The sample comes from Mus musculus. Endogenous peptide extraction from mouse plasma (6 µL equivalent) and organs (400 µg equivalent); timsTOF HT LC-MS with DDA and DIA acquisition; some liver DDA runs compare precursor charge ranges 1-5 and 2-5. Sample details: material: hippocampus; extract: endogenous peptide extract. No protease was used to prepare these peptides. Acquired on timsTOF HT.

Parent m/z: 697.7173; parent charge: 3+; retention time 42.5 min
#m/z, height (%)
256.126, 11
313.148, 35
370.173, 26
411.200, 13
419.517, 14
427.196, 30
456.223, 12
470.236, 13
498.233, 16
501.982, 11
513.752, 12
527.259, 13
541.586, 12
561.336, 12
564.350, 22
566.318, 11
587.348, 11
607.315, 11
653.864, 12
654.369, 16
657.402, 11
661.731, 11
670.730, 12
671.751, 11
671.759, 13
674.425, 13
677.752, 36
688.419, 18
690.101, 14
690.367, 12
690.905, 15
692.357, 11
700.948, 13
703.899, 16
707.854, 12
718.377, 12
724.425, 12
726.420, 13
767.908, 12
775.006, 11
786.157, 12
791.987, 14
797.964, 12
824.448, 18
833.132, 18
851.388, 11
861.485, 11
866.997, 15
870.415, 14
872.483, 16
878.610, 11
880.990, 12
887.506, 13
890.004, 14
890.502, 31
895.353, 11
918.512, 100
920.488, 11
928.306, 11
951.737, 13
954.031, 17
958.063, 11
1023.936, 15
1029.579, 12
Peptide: (ac)-AAAGGGAAAAAGRAYSFKVVLLG
Reliability: 90%
Other candidates: none
Modifications: acetylation on the N-terminus
Chemical formula: C94H151N27O27
Error: +1.3 ppm
Explained intensity: 31%
Bond coverage: 8 of 22
Order not shown by the fragments: A1-A2, A11-G23
Peak annotations: [(256.126, "b3"), (313.148, "b4"), (370.173, "b5"), (427.196, "b6"), (470.236, "a7"), (498.233, "b7"), (690.905, "y13++"), (726.420, "y14++"), (861.485, "y18++"), (880.990, "y19-H2O++"), (890.004, "y19++"), (918.512, "y20++"), (954.031, "y21++")]